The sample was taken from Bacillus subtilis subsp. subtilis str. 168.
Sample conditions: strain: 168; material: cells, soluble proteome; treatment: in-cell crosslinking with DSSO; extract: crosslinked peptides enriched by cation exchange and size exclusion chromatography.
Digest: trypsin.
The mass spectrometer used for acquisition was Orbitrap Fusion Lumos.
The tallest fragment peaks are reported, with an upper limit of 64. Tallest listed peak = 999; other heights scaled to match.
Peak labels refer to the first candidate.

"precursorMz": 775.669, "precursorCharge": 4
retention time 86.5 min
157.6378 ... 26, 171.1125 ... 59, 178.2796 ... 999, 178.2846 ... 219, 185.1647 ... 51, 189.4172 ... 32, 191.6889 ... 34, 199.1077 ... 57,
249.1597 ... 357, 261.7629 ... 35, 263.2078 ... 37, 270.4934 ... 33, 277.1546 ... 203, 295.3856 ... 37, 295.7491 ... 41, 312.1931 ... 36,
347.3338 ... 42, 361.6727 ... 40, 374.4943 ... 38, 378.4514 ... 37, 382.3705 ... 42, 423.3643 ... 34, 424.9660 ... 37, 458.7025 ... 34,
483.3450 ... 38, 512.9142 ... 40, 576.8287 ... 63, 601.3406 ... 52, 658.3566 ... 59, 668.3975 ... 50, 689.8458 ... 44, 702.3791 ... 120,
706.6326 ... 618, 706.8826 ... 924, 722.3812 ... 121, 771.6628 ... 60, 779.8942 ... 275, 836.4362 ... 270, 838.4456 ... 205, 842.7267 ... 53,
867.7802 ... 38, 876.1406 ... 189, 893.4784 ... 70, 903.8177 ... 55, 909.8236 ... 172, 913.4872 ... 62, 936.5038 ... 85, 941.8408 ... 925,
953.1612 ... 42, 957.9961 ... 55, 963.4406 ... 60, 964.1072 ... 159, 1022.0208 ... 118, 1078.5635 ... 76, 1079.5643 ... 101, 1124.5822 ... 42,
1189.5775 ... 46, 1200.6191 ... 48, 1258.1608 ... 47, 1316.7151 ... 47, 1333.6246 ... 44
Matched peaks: {"722.38": "y12^2", "779.89": "y13^2 +D", "836.44": "y14^2 +I", "1022.02": "y17^2 +EEI", "1078.56": "y18^2 +I", "941.84": "y24^3", "706.63": "y24^4", "277.15": "b2 +YL", "658.36": "b11^2", "893.48": "b15^2", "249.16": "a2", "312.19": "internal-LPT", "668.40": "internal-PTLLDK", "706.88": "y24^4 M+1"}
First choice: YLPTLLDKIEEIIDENGLRDQEITIR
Confidence: 90%
Competing matches: nothing close
Calculated mass: 3098.6499 Da
Share of listed intensity explained: 51%
From protein: Sulfite reductase [NADPH] hemoprotein beta-component (cysI, O32213)
Position in protein: 452-477
Protein's organism: Bacillus subtilis
Measured neutral mass: 3098.647 Da